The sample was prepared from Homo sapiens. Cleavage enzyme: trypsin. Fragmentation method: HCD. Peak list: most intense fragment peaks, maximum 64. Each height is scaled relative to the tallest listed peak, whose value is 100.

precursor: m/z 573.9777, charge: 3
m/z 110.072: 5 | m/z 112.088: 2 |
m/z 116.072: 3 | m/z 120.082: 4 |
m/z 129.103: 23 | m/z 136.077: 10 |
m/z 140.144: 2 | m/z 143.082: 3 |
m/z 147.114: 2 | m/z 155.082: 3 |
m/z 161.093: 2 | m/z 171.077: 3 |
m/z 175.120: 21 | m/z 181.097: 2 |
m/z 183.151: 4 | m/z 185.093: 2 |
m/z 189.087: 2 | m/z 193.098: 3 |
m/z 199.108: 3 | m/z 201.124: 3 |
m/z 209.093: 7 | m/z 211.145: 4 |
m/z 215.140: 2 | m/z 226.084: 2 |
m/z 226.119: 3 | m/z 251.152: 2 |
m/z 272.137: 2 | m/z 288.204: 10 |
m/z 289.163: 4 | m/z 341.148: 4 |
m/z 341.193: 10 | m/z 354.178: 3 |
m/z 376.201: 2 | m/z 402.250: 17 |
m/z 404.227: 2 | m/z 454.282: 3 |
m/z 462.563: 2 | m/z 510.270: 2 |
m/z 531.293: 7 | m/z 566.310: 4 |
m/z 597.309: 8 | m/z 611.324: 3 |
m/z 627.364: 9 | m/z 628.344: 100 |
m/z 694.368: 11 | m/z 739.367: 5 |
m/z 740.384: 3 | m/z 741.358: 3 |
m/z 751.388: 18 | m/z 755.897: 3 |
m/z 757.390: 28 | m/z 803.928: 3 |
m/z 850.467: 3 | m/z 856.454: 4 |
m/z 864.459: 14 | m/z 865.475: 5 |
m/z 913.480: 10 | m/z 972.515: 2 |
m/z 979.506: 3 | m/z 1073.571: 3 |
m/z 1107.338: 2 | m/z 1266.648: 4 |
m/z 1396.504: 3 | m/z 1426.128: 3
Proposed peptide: LPSRPGAQGVEPQ[Deamidated]NLR
Probability correct: 75%
Lower-ranked matches: LPSRPGAQGVEPQN[Deamidated]LR (prob. 25%)
From protein: Transcriptional repressor p66-beta (GATAD2B, Q8WXI9)
Organism: Homo sapiens
Neutral mass: 1718.911 Da
Explained peaks (top candidate): [(112.09, "imm. R-17"), (155.08, "internal PG"), (175.12, "y(1)"), (183.15, "a(2)"), (185.09, "internal PS"), (211.15, "b(2)"), (226.12, "internal PGA"), (288.20, "y(2)"), (341.15, "internal PQ[Deamidated]N"), (341.19, "internal PSR"), (354.18, "internal PGAQ"), (402.25, "y(3)"), (404.23, "b(8)(2+)"), (454.28, "b(4)"), (510.27, "internal PGAQGV"), (531.29, "y(4)"), (566.31, "internal PSRPGA"), (611.32, "y(5)-17"), (628.34, "y(5)"), (739.37, "y(6)-18"), (757.39, "y(6)"), (803.93, "y(15)(2+)"), (856.45, "y(7)"), (864.46, "b(9)"), (913.48, "y(8)"), (1266.65, "y(12)")]